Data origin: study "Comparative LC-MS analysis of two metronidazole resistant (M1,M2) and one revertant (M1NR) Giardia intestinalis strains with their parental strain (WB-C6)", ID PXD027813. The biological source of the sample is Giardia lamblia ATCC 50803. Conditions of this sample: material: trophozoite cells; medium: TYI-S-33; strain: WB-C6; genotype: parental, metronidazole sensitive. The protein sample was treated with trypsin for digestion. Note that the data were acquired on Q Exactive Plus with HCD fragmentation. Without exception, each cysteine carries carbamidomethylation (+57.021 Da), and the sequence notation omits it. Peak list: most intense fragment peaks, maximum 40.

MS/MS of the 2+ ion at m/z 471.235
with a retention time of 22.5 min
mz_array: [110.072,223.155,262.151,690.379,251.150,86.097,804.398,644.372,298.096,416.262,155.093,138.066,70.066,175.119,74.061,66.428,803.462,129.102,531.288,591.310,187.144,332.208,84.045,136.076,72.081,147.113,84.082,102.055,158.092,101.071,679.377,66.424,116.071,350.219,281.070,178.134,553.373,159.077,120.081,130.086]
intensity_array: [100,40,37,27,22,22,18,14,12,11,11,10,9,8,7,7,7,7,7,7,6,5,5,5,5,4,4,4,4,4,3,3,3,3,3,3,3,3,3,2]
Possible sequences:
1) HCIDALGR | 0.99
Chemical formula: C38H64N14O12S | Calculated mass: 940.4549 Da | Share of listed intensity explained: 43% | Cleavages seen: 5 of 7 | Species: Giardia intestinalis | Observed mass: 940.455 Da
Marked peaks: {"L/I immonium": 86.097, "H immonium": 110.072, "y1-NH3": 158.092, "y1": 175.119, "b2": 298.096, "y4": 416.262, "y5": 531.288, "y6": 644.372, "y7": 804.398}
Another precursor seems to contribute: HIVTLDSR (2+, m/z 470.76): b2 251.150, y2 262.151, b3 350.219, y5 591.310, b6 679.377, y6 690.379, y7 803.462